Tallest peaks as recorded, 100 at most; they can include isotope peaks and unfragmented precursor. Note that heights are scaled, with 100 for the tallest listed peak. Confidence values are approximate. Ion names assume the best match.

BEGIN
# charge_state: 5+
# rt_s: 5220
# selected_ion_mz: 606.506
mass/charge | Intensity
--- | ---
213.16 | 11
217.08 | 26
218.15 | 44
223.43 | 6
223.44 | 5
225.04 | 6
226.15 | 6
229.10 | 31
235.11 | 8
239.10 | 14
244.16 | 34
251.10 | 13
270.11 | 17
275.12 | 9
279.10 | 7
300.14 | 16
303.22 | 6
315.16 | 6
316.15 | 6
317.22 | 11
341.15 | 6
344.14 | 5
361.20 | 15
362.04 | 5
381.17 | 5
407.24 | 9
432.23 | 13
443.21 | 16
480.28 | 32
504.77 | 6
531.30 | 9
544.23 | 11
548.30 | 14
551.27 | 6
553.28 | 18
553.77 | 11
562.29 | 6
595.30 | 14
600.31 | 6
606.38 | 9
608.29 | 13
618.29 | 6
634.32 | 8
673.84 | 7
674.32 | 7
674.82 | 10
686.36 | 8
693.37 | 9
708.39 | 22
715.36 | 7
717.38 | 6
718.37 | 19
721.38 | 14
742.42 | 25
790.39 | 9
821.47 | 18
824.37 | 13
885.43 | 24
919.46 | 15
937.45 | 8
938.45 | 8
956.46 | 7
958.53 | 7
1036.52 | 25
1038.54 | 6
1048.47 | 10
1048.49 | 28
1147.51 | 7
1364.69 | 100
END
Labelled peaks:
m/z 218.15: y(2) +AK
m/z 317.22: y(3) +V
m/z 480.28: y(4) +Y
m/z 595.30: y(5) +D
m/z 708.39: y(6) +I
m/z 821.47: y(7) +I
m/z 958.53: y(8) +H
m/z 548.30: y(9)++ +H
m/z 634.32: y(11)++ +GD
m/z 1364.69: y(12) +P
m/z 718.37: y(13)++ +A
m/z 608.29: b(5)
m/z 721.38: b(6) +L
m/z 361.20: b(6)++
m/z 937.45: b(8) +SE
m/z 1036.52: b(9) +V
m/z 673.84: y(12)-H2O++
m/z 790.39: b(7)-H2O
m/z 553.28: b(10)-H2O++
m/z 553.77: b(10)-NH3++
m/z 618.29: b(11)-NH3++
m/z 674.82: b(12)-NH3++
m/z 217.08: internal SE
m/z 229.10: internal PM
m/z 251.10: internal DY-CO
m/z 270.11: internal PGD
m/z 275.12: internal HH
m/z 279.10: internal DY
m/z 300.14: internal PMA
m/z 316.15: internal SEV
m/z 341.15: internal APGD
m/z 544.23: internal PGDHH
m/z 551.27: internal WHNL
m/z 938.45: b(8) M+1
Rank 1: LGWHNLSEVSELPMAPGDHHIIDYVAK (confidence 99%)
Modifications: none; Elemental formula: C137H206N36O40S; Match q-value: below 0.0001; Protein's organism: Priestia megaterium; Order not fixed by the main ion series: L1-N5, S7-E8, S10-M14, G17-D18, A26-K27

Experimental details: This sample is of Priestia megaterium NBRC 15308 = ATCC 14581 origin. Recorded for this sample: strain: NBRC 15308 (ATCC 14581). Digestion protease: trypsin. Data acquired on Q Exactive.